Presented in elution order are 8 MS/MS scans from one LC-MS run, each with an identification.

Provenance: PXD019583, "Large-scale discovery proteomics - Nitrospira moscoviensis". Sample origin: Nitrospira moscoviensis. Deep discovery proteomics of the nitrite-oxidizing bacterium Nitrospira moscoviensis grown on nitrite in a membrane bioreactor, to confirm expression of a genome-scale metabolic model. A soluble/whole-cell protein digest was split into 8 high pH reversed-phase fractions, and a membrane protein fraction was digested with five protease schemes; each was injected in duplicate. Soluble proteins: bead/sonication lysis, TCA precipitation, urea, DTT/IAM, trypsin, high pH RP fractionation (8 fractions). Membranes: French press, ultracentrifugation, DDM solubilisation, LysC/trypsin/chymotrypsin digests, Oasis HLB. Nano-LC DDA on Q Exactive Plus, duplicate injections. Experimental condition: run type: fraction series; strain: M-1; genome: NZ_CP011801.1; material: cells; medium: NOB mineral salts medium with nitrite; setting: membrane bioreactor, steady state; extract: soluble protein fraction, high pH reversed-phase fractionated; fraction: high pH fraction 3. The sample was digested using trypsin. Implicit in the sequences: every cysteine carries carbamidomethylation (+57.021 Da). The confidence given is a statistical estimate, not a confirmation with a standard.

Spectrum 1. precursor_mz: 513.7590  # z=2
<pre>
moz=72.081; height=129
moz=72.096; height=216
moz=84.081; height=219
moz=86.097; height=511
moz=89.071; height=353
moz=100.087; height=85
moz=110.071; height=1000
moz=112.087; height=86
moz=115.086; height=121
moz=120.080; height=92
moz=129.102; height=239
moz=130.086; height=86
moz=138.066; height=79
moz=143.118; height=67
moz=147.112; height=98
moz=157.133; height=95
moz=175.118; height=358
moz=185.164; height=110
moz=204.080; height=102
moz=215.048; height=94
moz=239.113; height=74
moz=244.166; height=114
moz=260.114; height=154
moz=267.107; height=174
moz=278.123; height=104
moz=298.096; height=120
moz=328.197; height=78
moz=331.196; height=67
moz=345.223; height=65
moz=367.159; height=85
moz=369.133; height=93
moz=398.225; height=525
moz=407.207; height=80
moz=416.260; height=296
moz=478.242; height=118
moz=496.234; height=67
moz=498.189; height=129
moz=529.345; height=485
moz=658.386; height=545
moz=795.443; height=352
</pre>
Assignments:
* 175.12 = y1
* 345.22 = y3
* 416.26 = y4
* 529.35 = y5
* 658.39 = y6
* 795.44 = y7
* 398.23 = y7²⁺
* 478.24 = y8²⁺
* 369.13 = b3
* 328.20 = y3-NH3
* 204.08 = a2
* 239.11 = HE-CO internal
* 267.11 = HE internal
* 298.10 = CH internal
* 86.10 = L/I immonium
* 110.07 = H immonium
* 112.09 = R-NH3 immonium
Top candidate: ACHEIAGLR
Confidence: 99%

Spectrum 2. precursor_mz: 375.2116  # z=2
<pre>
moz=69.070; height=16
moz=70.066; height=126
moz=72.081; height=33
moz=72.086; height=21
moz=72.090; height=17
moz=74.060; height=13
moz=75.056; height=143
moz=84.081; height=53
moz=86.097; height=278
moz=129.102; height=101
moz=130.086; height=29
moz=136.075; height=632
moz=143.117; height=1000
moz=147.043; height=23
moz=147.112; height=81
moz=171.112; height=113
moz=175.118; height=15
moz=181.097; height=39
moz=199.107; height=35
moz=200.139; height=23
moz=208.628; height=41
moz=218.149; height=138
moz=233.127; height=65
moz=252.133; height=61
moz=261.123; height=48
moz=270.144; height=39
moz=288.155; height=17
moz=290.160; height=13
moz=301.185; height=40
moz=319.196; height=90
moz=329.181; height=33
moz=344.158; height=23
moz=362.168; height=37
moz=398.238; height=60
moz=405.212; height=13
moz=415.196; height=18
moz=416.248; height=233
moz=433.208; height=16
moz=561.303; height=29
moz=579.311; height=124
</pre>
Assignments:
* 147.11 = y1
* 218.15 = y2
* 319.20 = y3
* 416.25 = y4
* 208.63 = y4²⁺
* 579.31 = y5
* 290.16 = y5²⁺
* 171.11 = b2
* 129.10 = y1-H2O
* 130.09 = y1-NH3
* 200.14 = y2-H2O
* 301.19 = y3-H2O
* 398.24 = y4-H2O
* 561.30 = y5-H2O
* 143.12 = a2
* 181.10 = PT-H2O internal
* 199.11 = PT internal
* 233.13 = YP-CO internal
* 252.13 = PTA-H2O internal
* 261.12 = YP internal
* 270.14 = PTA internal
* 344.16 = YPT-H2O internal
* 362.17 = YPT internal
* 433.21 = YPTA internal
* 70.07 = P immonium
* 74.06 = T immonium
* 84.08 = K-NH3 immonium
* 86.10 = L/I immonium
* 136.08 = Y immonium
Top candidate: GIYPTAK
Confidence: 99%

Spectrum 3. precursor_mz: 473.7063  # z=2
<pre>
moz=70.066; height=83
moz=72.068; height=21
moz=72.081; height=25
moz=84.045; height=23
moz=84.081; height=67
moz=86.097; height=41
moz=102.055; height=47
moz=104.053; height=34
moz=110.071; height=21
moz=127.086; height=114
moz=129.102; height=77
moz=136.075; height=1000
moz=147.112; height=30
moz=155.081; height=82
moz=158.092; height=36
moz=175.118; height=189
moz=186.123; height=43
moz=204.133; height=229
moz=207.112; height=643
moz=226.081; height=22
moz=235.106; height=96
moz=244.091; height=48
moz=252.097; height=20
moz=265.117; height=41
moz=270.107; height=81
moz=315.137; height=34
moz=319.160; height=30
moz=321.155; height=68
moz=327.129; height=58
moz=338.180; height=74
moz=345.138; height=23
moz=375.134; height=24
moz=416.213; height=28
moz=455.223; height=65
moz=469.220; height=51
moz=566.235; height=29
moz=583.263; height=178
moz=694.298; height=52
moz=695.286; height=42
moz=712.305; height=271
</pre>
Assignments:
* 175.12 = y1
* 338.18 = y2
* 469.22 = y3
* 583.26 = y4
* 712.31 = y5
* 235.11 = b2
* 158.09 = y1-NH3
* 321.16 = y2-NH3
* 566.24 = y4-NH3
* 694.30 = y5-H2O
* 207.11 = a2
* 226.08 = EN-H2O internal
* 244.09 = EN internal
* 375.13 = ENM internal
* 84.05 = E-H2O immonium
* 102.06 = E immonium
* 104.05 = M immonium
* 136.08 = Y immonium
Top candidate: AYENMYR
Confidence: 99%

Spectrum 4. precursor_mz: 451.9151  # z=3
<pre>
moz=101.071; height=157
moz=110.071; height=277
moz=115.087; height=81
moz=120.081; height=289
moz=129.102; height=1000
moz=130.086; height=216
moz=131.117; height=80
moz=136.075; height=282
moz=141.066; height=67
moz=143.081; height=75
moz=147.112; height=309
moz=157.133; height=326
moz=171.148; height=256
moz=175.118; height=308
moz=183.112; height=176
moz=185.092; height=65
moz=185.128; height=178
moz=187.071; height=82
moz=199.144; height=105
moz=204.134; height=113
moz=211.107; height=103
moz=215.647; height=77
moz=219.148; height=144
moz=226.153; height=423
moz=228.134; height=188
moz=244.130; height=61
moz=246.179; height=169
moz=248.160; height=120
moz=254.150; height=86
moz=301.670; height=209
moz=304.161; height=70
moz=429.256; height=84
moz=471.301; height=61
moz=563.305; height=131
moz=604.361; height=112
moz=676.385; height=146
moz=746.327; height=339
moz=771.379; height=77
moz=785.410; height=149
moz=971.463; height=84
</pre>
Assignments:
* 175.12 = y1
* 304.16 = y2
* 746.33 = y6
* 199.14 = b2
* 171.15 = a2
Top candidate: VVALPKPTDEER
Confidence: 90%

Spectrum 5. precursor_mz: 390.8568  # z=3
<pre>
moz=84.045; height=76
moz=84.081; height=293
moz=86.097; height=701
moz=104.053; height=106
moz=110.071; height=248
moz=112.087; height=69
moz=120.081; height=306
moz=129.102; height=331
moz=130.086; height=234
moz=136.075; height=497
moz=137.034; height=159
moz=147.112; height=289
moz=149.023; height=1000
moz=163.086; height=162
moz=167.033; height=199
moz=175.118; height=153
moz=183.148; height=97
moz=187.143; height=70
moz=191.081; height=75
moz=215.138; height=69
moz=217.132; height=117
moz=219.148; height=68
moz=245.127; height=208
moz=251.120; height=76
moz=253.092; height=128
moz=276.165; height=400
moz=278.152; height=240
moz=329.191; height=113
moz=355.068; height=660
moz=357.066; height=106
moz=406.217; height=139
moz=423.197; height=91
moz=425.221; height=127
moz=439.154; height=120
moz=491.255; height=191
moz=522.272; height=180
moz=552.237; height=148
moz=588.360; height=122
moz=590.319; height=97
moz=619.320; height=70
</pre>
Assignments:
* 147.11 = y1
* 278.15 = y2
* 425.22 = y3
* 522.27 = y4
* 619.32 = y5
* 423.20 = b4
* 552.24 = b5
* 129.10 = y1-H2O
* 130.09 = y1-NH3
* 439.15 = DHGE internal
* 84.05 = E-H2O immonium
* 84.08 = K-NH3 immonium
* 86.10 = L/I immonium
* 104.05 = M immonium
* 110.07 = H immonium
* 120.08 = F immonium
Top candidate: LDHGEPPFMK
Confidence: 99%

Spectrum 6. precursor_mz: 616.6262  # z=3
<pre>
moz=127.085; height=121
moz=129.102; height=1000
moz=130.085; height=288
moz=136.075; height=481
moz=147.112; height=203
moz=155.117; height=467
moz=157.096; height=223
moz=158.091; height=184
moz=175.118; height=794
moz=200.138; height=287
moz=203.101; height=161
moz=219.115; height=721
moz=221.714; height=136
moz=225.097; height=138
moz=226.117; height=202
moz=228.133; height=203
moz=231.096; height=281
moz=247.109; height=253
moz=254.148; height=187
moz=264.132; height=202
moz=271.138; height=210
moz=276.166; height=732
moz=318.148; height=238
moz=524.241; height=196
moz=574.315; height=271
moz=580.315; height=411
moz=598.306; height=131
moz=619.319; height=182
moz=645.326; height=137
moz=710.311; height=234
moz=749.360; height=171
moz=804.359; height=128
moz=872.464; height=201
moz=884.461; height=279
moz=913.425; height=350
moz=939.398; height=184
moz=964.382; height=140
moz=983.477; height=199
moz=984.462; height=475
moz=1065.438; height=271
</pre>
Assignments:
* 147.11 = y1
* 264.13 = y5²⁺
* 804.36 = y7
* 964.38 = y8
* 1065.44 = y9
* 157.10 = b2
* 271.14 = b3
* 130.09 = y1-NH3
* 129.10 = a2
* 136.08 = Y immonium
Top candidate: GVNIGAGTITCNYDGAHK
Confidence: 90%

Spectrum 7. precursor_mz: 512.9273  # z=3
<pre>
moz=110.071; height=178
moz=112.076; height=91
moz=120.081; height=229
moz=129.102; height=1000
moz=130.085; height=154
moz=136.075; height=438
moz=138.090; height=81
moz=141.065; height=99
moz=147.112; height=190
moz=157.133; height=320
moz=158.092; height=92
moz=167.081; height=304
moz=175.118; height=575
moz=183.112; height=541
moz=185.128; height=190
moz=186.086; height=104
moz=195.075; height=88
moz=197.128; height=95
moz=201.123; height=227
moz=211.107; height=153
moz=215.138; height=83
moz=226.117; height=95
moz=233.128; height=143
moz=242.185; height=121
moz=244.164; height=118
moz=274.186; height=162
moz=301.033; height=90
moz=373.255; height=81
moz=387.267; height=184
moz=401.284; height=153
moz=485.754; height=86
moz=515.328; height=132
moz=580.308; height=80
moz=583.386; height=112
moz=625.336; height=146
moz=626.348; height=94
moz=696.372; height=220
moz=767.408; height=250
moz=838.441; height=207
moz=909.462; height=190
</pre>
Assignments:
* 175.12 = y1
* 625.34 = y5
* 696.37 = y6
* 767.41 = y7
* 838.44 = y8
* 185.13 = b2
* 158.09 = y1-NH3
* 157.13 = a2
* 110.07 = H immonium
Top candidate: LAEENAAAAAAEHLR
Confidence: 90%

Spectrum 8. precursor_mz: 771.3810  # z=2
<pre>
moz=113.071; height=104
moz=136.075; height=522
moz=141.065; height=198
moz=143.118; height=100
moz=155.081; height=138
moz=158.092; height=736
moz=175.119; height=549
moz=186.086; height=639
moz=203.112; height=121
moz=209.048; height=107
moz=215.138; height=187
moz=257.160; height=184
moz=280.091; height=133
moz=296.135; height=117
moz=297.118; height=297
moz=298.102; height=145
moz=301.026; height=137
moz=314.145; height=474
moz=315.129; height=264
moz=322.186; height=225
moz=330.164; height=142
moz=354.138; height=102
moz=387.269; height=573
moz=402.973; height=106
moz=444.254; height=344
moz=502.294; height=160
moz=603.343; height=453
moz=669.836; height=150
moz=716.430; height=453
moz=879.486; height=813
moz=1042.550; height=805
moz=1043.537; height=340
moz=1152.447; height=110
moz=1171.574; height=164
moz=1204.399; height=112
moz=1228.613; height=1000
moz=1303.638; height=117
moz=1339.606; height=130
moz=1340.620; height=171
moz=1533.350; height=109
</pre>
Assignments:
* 175.12 = y1
* 387.27 = y3
* 502.29 = y4
* 603.34 = y5
* 716.43 = y6
* 879.49 = y7
* 1042.55 = y8
* 1228.61 = y10
* 186.09 = b2
* 314.15 = b3
* 257.16 = y2-NH3
* 669.84 = y11-H2O²⁺
* 296.14 = b3-H2O
* 297.12 = b3-NH3
* 354.14 = b4-NH3
* 158.09 = a2
* 215.14 = LT internal
* 315.13 = QGE internal
* 330.16 = LTD internal
* 136.08 = Y immonium
Top candidate: NAQGEYYLTDIVR
Confidence: 99%